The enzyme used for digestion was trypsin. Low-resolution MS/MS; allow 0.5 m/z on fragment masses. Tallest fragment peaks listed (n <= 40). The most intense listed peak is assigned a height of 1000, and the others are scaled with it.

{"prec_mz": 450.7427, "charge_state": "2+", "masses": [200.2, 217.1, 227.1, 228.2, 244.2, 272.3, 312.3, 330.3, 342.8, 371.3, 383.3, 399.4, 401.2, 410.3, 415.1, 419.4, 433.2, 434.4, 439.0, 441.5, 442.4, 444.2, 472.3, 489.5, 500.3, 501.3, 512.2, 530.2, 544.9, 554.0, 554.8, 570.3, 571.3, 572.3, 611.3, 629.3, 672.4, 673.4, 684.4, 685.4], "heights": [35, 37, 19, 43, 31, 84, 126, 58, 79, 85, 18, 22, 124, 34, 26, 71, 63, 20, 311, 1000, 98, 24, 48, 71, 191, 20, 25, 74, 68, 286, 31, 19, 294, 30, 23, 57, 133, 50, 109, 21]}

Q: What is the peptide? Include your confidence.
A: DTLAEVPR, probability 0.99

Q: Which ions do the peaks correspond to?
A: y2 at 272.3; y3 at 371.3; y4 at 500.3; y5 at 571.3; y6 at 684.4; y6++ at 342.8; b2 at 217.1; b3 at 330.3; b4 at 401.2; b5 at 530.2; b6 at 629.3; b3-H2O at 312.3; b4-H2O at 383.3; b5-H2O at 512.2; b6-H2O at 611.3; p-H2O++ at 441.5; y4 M+1 at 501.3; y5 M+1 at 572.3; y6 M+1 at 685.4

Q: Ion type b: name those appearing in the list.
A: b2, b3, b4, b5 and b6.

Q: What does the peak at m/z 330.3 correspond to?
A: The ion observed at m/z 330.3 is b3. It represents the first 3 residues (DTL), charge 1+.

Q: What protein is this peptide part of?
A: Uncharacterized protein (CGI_10010386, K1PNL1), residues 309 to 316.

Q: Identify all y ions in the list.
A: y2, y3, y4, y5 and y6.